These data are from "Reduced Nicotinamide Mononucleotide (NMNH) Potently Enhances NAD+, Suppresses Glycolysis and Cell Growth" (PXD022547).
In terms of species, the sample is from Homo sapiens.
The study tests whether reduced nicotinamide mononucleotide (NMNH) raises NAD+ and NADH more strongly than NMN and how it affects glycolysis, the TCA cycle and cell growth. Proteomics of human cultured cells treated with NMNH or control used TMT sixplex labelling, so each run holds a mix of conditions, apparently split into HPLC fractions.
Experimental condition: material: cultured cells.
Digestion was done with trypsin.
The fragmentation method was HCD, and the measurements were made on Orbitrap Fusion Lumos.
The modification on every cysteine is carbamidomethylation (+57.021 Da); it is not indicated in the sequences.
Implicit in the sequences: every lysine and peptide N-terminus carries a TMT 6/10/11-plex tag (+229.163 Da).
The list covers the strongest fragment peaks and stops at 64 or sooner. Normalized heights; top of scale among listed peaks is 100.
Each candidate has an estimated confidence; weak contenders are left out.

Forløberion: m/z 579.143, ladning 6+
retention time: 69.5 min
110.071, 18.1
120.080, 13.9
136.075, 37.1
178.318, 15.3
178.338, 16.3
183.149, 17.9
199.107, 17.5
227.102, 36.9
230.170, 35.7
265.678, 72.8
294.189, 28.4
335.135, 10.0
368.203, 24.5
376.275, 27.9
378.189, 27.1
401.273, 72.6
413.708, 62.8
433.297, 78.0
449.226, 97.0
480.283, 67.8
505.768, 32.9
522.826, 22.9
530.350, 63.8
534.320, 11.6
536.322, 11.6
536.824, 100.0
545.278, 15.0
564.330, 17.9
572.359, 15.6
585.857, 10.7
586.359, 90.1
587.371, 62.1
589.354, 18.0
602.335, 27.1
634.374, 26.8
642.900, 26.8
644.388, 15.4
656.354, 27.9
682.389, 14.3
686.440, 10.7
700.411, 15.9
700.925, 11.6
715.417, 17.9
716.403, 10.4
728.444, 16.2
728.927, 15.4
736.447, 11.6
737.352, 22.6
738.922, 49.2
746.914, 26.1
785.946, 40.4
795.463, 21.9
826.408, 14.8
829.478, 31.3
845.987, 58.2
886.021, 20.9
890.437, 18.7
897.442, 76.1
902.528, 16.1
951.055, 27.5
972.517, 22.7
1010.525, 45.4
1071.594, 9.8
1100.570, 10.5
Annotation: 376.275 is y1; 433.297 is y2; 530.350 is y3; 265.678 is y3++; 587.371 is y4; 294.189 is y4++; 686.440 is y5; 644.388 is y8++; 700.925 is y9++; 736.447 is y10++; 534.320 is y11+++; 829.478 is y12++; 886.021 is y13++; 378.189 is b4++; 826.408 is b5; 413.708 is b5++; 897.442 is b6; 449.226 is b6++; 1010.525 is b7; 505.768 is b7++; 737.352 is b11++; 199.107 is int. EP-CO; 227.102 is int. EP; 335.135 is int. YGN; 602.335 is int. KED; 715.417 is int. LKED; 110.071 is H immonium; 136.075 is Y immonium; 230.170 is intact tag
Suggested sequence: HIDCAAIYGNEPEIGEALKEDVGPGK (99%)
Modified residues: only the fixed ones; Elemental formula: C144[13C]12H248N35[15N]3O48S; Monoisotopic mass: 3468.8168 Da; Share of listed intensity explained: 51%; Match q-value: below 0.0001; Protein's organism: Homo sapiens; Order not fixed by the main ion series: H1-C4, Y8-E11, P12-E13, K19-D21